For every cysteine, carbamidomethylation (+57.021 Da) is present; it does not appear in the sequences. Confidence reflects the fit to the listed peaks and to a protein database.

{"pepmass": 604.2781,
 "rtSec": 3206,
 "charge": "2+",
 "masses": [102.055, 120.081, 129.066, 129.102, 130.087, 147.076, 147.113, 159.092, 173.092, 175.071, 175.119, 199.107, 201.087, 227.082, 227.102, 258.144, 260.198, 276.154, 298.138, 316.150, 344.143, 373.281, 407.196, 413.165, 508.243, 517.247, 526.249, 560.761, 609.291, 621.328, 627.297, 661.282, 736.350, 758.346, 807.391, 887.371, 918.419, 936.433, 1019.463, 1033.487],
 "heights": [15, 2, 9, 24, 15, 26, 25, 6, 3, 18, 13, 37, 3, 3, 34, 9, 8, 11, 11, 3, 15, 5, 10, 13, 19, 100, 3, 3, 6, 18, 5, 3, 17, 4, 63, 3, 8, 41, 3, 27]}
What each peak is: 517.247 = y9++; 807.391 = y7; 936.433 = y8; 199.107 = PE-CO internal; 227.102 = PE internal; 1033.487 = y9; 147.076 = a2; 147.113 = y1; 129.102 = y1-H2O; 508.243 = y4; 621.328 = y5; 175.071 = b2; 736.350 = y6; 130.087 = y1-NH3; 102.055 = imm E; 413.165 = PEAD internal; 298.138 = PEA internal; 276.154 = y2; 407.196 = y3; 258.144 = y2-H2O; 918.419 = y8-H2O; 627.297 = PEADLT internal; 173.092 = EA-CO internal; 201.087 = EA internal; 560.761 = y10++; 526.249 = PEADL internal
Likeliest peptide: SSPEADLTMEK [high]
PTMs: none
Calculated mass: 1206.5438 Da
Precursor error: -1.8 ppm
Intensity explained: 87%
From protein: Testis-expressed protein 11 (TEX11, Q8IYF3)
Protein positions: 163-173
Precursor neutral mass: 1206.542 Da

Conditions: Sample species: Homo sapiens. Digestion was done with trypsin. The technique used to fragment the peptides was HCD.